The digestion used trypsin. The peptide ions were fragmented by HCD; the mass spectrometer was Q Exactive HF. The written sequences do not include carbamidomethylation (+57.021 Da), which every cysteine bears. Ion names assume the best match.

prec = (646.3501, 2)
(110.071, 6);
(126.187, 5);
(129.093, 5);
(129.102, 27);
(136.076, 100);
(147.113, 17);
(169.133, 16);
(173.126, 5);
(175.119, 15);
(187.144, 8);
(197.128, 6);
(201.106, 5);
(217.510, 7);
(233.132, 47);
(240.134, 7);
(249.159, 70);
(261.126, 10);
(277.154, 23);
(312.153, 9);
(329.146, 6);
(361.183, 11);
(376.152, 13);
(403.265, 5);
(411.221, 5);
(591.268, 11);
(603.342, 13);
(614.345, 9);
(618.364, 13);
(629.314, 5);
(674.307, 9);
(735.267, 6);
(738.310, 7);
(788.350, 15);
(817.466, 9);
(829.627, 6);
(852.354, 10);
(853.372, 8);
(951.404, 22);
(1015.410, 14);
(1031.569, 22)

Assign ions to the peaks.
y1 at 147.113; y3 at 403.265; y5 at 603.342; y7 at 817.466; y9 at 1031.569; b2 at 261.126; b3 at 376.152; y1-H2O at 129.102; b2-CH4SO at 197.128; b3-CH4SO at 312.153; b4-CH4SO at 411.221; a2 at 233.132; p-CH4SO++ at 614.345; internal AEQ at 329.146

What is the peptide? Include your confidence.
{"M[Oxidation]IDVTIAEQKK": 0.99}

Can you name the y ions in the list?
y1, y3, y5, y7 and y9.

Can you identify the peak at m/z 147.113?
The annotation at m/z 147.113 is y1, which stands for the last residue (K), charge 1+.